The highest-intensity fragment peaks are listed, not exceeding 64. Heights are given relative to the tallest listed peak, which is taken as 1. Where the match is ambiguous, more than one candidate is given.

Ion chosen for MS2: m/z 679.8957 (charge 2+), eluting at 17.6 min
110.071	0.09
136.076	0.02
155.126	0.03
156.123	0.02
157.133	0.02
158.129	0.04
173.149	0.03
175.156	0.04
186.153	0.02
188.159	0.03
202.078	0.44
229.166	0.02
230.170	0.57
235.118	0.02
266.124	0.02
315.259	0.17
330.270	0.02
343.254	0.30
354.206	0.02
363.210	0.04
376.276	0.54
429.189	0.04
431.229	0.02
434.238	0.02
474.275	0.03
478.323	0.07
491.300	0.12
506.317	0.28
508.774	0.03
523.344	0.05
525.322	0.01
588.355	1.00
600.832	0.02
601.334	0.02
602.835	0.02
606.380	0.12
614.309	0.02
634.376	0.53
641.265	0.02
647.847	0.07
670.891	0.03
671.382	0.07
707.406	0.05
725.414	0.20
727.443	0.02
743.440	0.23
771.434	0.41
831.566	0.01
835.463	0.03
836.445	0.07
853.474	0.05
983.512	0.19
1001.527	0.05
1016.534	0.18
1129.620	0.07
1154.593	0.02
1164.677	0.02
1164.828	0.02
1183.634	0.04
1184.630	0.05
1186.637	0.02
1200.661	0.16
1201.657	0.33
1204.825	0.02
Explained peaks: y1 +K[TMT6plex] 376.276, y2 +D 491.300, y3 +P 588.355, y4 +H 725.414, y4 2+ 363.210, y5 +Q 853.474, y6 +Y 1016.534, y6 2+ 508.774, b1 +[TMT6plex]-L 343.254, b2 +Y 506.317, b3 +Q 634.376, b4 +H 771.434, b6 +PD 983.512, y2-NH3 474.275, y4-H2O 707.406, y4-H2O 2+ 354.206, y5-H2O 835.463, y5-NH3 836.445, a1 315.259, a2 478.323, a3 606.380, a4 743.440, precursor-H2O 2+ 670.891, precursor-NH3 2+ 671.382, int HP 235.118, int QH 266.124, int YQH 429.189, immonium H 110.071, immonium Y 136.076, tag ion 230.170
ID: [TMT6plex]-LYQHPDK[TMT6plex]
Posterior probability: 0.99
Other contenders: none close
PTMs: a TMT 6/10/11-plex tag on the N-terminus and a TMT 6/10/11-plex tag on K7; Formula: C57[13C]8H101N13[15N]2O16; Bonds covered: 6 of 6

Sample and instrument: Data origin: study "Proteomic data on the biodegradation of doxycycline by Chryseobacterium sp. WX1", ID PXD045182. Origin (species): Chryseobacterium sp. P567. Sample details: strain: WX1; material: cells; time: 24 h; medium: doxycycline degradation medium. The digesting enzyme was trypsin. Spectra were acquired by HCD fragmentation; the instrument was Orbitrap Exploris 480.